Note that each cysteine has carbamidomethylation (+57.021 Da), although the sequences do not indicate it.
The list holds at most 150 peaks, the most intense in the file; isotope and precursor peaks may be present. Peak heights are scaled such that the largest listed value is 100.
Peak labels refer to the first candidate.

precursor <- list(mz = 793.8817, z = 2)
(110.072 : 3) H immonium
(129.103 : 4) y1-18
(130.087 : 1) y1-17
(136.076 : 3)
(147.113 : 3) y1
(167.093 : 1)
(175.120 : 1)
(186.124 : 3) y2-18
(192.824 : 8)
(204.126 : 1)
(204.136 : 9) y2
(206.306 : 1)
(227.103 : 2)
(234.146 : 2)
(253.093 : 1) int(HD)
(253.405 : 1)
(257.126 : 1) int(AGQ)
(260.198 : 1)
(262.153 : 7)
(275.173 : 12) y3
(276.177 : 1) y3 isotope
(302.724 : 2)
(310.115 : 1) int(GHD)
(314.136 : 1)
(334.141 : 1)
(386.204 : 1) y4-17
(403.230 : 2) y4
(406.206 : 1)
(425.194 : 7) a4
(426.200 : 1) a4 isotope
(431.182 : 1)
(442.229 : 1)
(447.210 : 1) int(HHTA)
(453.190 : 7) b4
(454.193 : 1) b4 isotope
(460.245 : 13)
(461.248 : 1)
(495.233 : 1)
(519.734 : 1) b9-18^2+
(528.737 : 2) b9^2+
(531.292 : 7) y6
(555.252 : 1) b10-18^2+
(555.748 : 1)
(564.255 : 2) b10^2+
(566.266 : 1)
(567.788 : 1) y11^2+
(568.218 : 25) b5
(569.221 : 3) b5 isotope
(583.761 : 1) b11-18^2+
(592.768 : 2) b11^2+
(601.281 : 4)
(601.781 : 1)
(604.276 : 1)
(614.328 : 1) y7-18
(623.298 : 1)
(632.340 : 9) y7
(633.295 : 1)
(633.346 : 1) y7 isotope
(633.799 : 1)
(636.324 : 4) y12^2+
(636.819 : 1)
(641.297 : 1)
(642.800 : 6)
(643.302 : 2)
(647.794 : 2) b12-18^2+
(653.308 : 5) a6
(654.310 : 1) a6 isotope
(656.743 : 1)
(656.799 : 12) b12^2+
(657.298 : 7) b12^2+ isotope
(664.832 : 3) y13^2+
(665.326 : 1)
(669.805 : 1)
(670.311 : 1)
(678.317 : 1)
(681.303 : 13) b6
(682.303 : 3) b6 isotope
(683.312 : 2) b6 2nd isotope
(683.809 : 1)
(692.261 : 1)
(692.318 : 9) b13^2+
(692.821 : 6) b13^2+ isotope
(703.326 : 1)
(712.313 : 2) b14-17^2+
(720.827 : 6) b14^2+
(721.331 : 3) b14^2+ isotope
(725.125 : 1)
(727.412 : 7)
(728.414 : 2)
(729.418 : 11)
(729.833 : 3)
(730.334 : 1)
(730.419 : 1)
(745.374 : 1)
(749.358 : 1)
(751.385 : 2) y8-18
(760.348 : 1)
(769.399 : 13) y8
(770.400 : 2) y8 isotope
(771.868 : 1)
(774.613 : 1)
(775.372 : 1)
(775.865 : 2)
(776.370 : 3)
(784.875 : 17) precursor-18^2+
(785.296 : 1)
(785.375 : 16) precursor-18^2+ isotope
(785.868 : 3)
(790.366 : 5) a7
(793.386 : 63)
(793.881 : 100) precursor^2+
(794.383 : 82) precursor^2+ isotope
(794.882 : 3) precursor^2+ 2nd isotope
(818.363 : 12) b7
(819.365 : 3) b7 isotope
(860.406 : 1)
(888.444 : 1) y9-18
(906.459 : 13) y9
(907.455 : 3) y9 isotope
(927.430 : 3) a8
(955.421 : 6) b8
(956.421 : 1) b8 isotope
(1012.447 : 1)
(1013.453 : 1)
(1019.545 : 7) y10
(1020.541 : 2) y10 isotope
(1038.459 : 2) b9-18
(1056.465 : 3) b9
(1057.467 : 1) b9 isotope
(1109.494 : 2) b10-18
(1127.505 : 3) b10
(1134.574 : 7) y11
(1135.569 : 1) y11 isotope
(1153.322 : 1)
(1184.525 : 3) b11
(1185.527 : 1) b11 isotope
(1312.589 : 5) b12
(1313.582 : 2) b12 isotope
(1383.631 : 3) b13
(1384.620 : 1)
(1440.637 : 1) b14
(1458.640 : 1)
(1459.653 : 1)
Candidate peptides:
- (-17.03)-QFGHDIHHTAGQAGK	99%
PTMs: cyclisation to pyroglutamate on the N-terminus; Chemical formula: C69H99N23O21; Intensity explained: 74%; Cleavages seen: 13 of 14; Protein match: Suprabasin (SBSN, Q6UWP8); Organism: Homo sapiens; Precursor neutral mass: 1585.749 Da

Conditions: The sample material stems from Homo sapiens. Sample conditions: material: saliva; clinical group: healthy; fraction: 1. Peptide fragmentation: HCD.